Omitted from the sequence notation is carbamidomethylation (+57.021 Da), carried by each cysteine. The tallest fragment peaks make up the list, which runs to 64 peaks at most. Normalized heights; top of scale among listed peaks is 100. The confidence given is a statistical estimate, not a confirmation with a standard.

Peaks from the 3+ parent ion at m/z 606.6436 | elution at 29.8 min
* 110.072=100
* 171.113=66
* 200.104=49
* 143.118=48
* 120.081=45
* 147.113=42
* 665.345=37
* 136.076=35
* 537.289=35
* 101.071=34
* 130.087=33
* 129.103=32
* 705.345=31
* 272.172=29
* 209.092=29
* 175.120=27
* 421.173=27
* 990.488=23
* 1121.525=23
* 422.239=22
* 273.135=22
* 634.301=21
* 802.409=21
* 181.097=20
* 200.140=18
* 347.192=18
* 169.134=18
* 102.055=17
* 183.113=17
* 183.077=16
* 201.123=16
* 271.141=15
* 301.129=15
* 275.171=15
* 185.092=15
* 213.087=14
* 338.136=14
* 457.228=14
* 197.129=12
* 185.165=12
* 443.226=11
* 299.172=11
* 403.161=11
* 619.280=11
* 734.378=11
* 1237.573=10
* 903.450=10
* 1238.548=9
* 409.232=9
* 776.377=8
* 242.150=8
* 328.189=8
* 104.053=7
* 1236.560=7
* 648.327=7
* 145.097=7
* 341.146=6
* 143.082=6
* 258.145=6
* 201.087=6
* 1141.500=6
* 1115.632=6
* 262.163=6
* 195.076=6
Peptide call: VAAQVIDMSTHQGAHPR
Reliability: confident, 99%
Alternative assignments: none found
Modifications: none; Calculated monoisotopic mass: 1816.9002 Da; Error: +4.8 ppm; Matched intensity: 45%; Cleavages seen: 12 of 16; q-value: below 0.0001; Neutral mass: 1816.909 Da
Fragment matches: 175.120 [y1 +R], 272.172 [y2 +P], 409.232 [y3 +H], 537.289 [y5 +GA], 665.345 [y6 +Q], 802.409 [y7 +H], 903.450 [y8 +T], 990.488 [y9 +S], 1121.525 [y10 +M], 1236.560 [y11 +D], 171.113 [b2 +VA], 242.150 [b3 +A], 705.345 [b14^2], 648.327 [y6-NH3], 443.226 [y8-H2O^2], 143.118 [a2], 271.141 [internal-AAQ], 299.172 [internal-AQV], 328.189 [internal-VID], 101.071 [immonium Q], 104.053 [immonium M], 110.072 [immonium H], 1237.573 [y11 iso1]

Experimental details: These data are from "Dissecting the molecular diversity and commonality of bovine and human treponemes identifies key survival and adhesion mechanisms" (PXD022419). Sample conditions: material: cell pellet. The protease used was trypsin. The measurements were made on Q Exactive.